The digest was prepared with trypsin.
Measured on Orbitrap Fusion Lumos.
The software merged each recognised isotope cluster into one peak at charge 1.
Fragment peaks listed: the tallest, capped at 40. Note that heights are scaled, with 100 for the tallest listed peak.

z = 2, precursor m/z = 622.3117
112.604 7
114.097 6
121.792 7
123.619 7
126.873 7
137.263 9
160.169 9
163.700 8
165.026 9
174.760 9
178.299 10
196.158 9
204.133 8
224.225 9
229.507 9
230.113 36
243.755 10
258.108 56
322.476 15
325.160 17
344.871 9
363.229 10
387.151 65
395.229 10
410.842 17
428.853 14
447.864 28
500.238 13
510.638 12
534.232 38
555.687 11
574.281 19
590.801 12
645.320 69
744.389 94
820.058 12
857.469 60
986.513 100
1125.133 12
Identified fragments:
y5	574.28
y6 +A	645.32
y7 +V	744.39
y8 +I	857.47
y9 +E	986.51
b2 +(cam)-AE	258.11
b3 +E	387.15
b4 +I	500.24
a2	230.11
Likeliest peptide: (cam)-AEEIVASDPQK (confidence 50%) or AE(cam)EIVASDPQK (confidence 20%)